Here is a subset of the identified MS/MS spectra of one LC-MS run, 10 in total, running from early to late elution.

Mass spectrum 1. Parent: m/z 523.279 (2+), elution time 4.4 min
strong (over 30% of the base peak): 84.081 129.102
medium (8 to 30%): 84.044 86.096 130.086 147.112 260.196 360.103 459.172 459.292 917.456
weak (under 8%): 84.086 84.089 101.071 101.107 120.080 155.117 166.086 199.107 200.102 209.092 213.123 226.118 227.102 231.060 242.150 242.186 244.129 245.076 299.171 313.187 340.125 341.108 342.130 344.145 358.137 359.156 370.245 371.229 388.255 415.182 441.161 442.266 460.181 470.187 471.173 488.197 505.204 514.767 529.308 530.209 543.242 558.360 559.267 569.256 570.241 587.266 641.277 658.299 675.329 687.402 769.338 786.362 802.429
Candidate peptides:
1) KDDEVAQLK: 0.99
Peak annotations: 84.081 [immonium K-NH3] | 129.102 [y1-H2O] | 147.112 [y1] | 130.086 [y1-NH3] | 86.096 [immonium L/I] | 360.103 [DDE internal] | 260.196 [y2] | 459.292 [y4] | 917.456 [y8] | 84.044 [immonium E-H2O] | 459.172 [DDEV internal] | 101.071 [immonium Q] | 371.229 [y3-NH3] | 658.299 [b6] | 244.129 [b2] | 587.266 [b5] | 344.145 [DEV internal] | 388.255 [y3] | 802.429 [y7] | 558.360 [y5] | 370.245 [y3-H2O] | 226.118 [b2-H2O] | 101.107 [a1] | 299.171 [VAQ internal] | 687.402 [y6] | 786.362 [b7] | 415.182 [DEVA internal] | 359.156 [b3] | 514.767 [parent-NH3^2+] | 471.173 [b4-NH3] | 488.197 [b4] | 227.102 [b2-NH3] | 559.267 [a5] | 470.187 [b4-H2O] | 570.241 [b5-NH3] | 342.130 [b3-NH3] | 242.186 [y2-H2O] | 769.338 [b7-NH3] | 641.277 [b6-NH3] | 313.187 [AQL internal] | 569.256 [b5-H2O] | 442.266 [y4-NH3]

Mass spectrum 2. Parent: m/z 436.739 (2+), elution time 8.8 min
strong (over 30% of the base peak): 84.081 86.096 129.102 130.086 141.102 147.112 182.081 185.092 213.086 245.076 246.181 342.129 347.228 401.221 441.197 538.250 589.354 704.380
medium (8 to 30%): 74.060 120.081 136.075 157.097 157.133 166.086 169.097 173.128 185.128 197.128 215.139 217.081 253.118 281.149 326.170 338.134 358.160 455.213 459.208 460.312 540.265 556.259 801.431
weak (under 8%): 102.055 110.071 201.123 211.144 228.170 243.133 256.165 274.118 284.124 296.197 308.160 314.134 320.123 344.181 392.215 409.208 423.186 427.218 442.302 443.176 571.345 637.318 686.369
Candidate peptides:
1) APDELTVK: 0.99
Peak annotations: 147.112 [y1] | 129.102 [y1-H2O] | 401.221 [y7^2+] | 342.129 [PDE internal] | 130.086 [y1-NH3] | 141.102 [a2] | 704.380 [y6] | 213.086 [PD internal] | 84.081 [immonium K-NH3] | 245.076 [DE internal] | 246.181 [y2] | 347.228 [y3] | 86.096 [immonium L/I] | 185.092 [PD-CO internal] | 589.354 [y5] | 455.213 [PDEL internal] | 358.160 [DEL internal] | 459.208 [DELT internal] | 460.312 [y4] | 169.097 [b2] | 217.081 [DE-CO internal] | 215.139 [LT internal] | 556.259 [PDELT internal] | 74.060 [immonium T] | 173.128 [TV-CO internal] | 801.431 [y7] | 197.128 [LT-H2O internal] | 571.345 [y5-H2O] | 392.215 [y7-H2O^2+] | 344.181 [y6-NH3^2+] | 284.124 [b3] | 686.369 [y6-H2O] | 243.133 [EL internal] | 228.170 [y2-H2O] | 442.302 [y4-H2O] | 102.055 [immonium E] | 201.123 [TV internal]

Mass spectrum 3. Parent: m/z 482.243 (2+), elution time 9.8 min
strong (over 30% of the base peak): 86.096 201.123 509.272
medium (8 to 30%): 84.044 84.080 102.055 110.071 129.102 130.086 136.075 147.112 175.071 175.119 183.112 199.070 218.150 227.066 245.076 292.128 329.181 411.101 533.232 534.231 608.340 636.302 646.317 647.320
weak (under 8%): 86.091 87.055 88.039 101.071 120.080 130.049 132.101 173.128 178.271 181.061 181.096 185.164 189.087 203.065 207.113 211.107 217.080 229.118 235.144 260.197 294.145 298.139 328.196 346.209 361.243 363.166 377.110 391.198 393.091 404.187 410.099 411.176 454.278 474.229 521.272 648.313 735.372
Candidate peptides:
1) EVVDC[Carbamidomethyl]TLK: 0.90
2) EVVDC[Carbamidomethyl]TIK: 0.05
Mass alone cannot separate the I and L versions.
Peak annotations, assuming the first: 86.096 [immonium L/I] | 201.123 [a2] | 84.044 [immonium E-H2O] | 147.112 [y1] | 636.302 [y5] | 102.055 [a1] | 129.102 [y1-H2O] | 84.080 [immonium K-NH3] | 130.086 [y1-NH3] | 521.272 [y4] | 260.197 [y2] | 735.372 [y6] | 229.118 [b2] | 361.243 [y3] | 377.110 [DC[Carbamidomethyl]T internal] | 88.039 [immonium D] | 211.107 [b2-H2O]

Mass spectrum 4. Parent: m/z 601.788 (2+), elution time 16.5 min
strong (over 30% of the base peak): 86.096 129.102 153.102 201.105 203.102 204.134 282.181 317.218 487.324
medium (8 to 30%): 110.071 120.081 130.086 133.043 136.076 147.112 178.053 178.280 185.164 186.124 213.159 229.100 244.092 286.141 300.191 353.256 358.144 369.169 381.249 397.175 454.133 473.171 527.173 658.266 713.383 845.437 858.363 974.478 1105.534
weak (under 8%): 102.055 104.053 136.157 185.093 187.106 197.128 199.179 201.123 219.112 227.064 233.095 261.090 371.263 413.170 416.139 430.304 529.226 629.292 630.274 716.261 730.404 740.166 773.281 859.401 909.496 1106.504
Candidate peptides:
1) PMEDQDGLLGK: 0.99
Peak annotations: 201.105 [a2] | 204.134 [y2] | 317.218 [y3] | 129.102 [y1-H2O] | 86.096 [immonium L/I] | 487.324 [y5] | 229.100 [b2] | 147.112 [y1] | 300.191 [y3-NH3] | 473.171 [b4] | 130.086 [y1-NH3] | 974.478 [y9] | 845.437 [y8] | 358.144 [b3] | 186.124 [y2-H2O] | 713.383 [y7-NH3] | 244.092 [DQ internal] | 286.141 [DGL internal] | 261.090 [ME internal] | 430.304 [y4] | 730.404 [y7] | 104.053 [immonium M] | 716.261 [b6] | 773.281 [b7] | 187.106 [y2-NH3] | 102.055 [immonium E] | 416.139 [DQDG internal] | 233.095 [ME-CO internal]

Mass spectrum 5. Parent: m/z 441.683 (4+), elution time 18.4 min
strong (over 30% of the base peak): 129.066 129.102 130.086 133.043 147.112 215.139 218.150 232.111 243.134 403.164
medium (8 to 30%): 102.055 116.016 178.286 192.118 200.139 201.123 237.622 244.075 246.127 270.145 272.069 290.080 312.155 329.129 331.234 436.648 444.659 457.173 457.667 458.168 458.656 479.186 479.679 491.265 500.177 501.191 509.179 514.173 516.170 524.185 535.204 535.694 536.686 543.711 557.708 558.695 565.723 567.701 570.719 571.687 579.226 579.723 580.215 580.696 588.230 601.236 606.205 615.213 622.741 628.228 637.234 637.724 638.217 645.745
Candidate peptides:
1) IEC[Carbamidomethyl]VSAETTEDC[Carbamidomethyl]IAK plus a calcium ion in place of two protons (+37.947 Da), site not determined: 0.90
Peak annotations: 218.150 [y2] | 129.102 [y1-H2O] | 147.112 [y1] | 130.086 [y1-NH3] | 133.043 [immonium C(cam)] | 215.139 [a2] | 403.164 [b3] | 243.134 [b2] | 102.055 [immonium E] | 237.622 [y4-NH3^2+] | 331.234 [y3] | 579.723 [y10-NH3^2+] | 491.265 [y4] | 200.139 [y2-H2O] | 201.123 [y2-NH3] | 479.679 [y8-NH3^2+] | 579.226 [y10-H2O^2+] | 479.186 [y8-H2O^2+] | 622.741 [y11-H2O^2+] | 543.711 [y9-H2O^2+] | 588.230 [y10^2+]

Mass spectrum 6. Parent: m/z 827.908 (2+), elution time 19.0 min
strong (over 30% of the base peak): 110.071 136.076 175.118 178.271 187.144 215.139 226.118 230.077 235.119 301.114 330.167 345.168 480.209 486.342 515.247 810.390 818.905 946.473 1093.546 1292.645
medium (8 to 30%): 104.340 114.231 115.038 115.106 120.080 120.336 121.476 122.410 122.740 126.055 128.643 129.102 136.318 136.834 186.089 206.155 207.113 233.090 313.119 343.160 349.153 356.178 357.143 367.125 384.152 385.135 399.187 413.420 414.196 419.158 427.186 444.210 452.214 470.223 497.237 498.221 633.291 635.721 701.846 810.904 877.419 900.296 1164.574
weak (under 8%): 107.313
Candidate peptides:
1) HPQQAFC[Carbamidomethyl]NADVVIR: 0.99
Peak annotations: 301.114 [NAD internal] | 235.119 [b2] | 345.168 [b3-H2O] | 818.905 [parent-H2O^2+] | 486.342 [y4] | 1292.645 [y11] | 110.071 [immonium H] | 175.118 [y1] | 946.473 [y8] | 1093.546 [y9] | 1164.574 [y10] | 701.846 [y12-H2O^2+] | 120.080 [immonium F]

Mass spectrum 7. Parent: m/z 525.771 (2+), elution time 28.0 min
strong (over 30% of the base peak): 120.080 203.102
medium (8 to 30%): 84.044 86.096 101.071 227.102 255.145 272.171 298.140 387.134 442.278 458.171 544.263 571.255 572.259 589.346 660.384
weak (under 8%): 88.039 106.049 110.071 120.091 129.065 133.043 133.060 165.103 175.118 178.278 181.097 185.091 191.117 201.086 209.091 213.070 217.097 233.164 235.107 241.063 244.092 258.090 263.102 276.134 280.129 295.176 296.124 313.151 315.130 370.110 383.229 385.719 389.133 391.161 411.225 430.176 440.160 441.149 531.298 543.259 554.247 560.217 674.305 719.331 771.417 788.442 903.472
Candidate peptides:
1) FDQAFGLPR: 0.99
Peak annotations: 120.080 [immonium F] | 84.044 [immonium Q-NH3] | 101.071 [immonium Q] | 589.346 [y5] | 442.278 [y4] | 660.384 [y6] | 255.145 [y2-NH3] | 272.171 [y2] | 86.096 [immonium L/I] | 276.134 [AFG internal] | 235.107 [a2] | 788.442 [y7] | 263.102 [b2] | 771.417 [y7-NH3] | 175.118 [y1] | 391.161 [b3] | 903.472 [y8] | 88.039 [immonium D] | 295.176 [y5^2+] | 315.130 [DQA internal]

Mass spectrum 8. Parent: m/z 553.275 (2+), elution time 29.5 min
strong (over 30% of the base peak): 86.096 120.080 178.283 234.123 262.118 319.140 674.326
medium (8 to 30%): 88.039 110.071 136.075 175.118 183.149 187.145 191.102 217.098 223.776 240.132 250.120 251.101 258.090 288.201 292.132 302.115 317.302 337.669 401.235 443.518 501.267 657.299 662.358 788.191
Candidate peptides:
1) NFGIPC[Carbamidomethyl]ELR: 0.98
Peak annotations: 674.326 [y5] | 86.096 [immonium L/I] | 262.118 [b2] | 120.080 [immonium F] | 234.123 [a2] | 319.140 [b3] | 288.201 [y2] | 657.299 [y5-NH3] | 175.118 [y1] | 302.115 [b3-NH3] | 258.090 [PC[Carbamidomethyl] internal] | 337.669 [y5^2+]

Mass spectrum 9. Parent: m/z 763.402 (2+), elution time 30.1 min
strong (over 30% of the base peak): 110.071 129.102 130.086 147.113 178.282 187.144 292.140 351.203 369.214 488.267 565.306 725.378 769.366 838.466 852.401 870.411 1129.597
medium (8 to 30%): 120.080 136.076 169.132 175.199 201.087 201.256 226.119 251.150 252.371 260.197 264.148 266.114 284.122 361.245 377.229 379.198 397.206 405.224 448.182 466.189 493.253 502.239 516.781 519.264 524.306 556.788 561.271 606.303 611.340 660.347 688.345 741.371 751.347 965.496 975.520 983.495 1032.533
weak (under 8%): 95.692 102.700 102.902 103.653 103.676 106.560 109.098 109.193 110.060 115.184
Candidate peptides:
1) EAT[Dehydrated]IPGHLNSYTIK: 0.85
Peak annotations: 1129.597 [y10] | 565.306 [y10^2+] | 725.378 [y6] | 110.071 [immonium H] | 147.113 [y1] | 838.466 [y7] | 292.140 [PGH internal] | 488.267 [y8^2+] | 351.203 [T[Dehydrated]IPG internal] | 369.214 [a4] | 130.086 [y1-NH3] | 129.102 [y1-H2O] | 260.197 [y2] | 405.224 [IPGH internal] | 688.345 [b7] | 606.303 [PGHLNS internal] | 361.245 [y3] | 284.122 [b3] | 519.264 [PGHLN internal] | 266.114 [b3-H2O] | 136.076 [immonium Y] | 1032.533 [y9] | 611.340 [y5] | 516.781 [y9^2+] | 556.788 [y10-NH3^2+] | 397.206 [b4] | 660.347 [a7] | 524.306 [y4] | 379.198 [b4-H2O] | 975.520 [y8] | 251.150 [HL internal] | 201.087 [b2] | 466.189 [NSYT internal]

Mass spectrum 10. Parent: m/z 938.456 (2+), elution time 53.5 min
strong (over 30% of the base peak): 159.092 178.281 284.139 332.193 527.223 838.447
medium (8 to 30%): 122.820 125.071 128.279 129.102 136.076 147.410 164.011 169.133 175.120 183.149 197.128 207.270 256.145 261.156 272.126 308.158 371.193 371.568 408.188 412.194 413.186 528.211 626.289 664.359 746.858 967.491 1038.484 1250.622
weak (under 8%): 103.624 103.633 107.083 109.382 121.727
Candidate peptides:
1) VPWQDPWEPFYVAGGK: 0.90
Peak annotations: 838.447 [y8] | 332.193 [y4] | 527.223 [PWQD internal] | 159.092 [immonium W] | 626.289 [b5] | 1250.622 [y11] | 261.156 [y3] | 136.076 [immonium Y] | 967.491 [y9] | 528.211 [DPWE internal] | 169.133 [a2] | 197.128 [b2] | 129.102 [y1-H2O]

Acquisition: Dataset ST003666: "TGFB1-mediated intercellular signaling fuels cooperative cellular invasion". Source species: Homo sapiens. Protease: trypsin. Fragment spectra were generated by HCD and measured on Thermo Orbitrap Fusion Lumos Tribrid.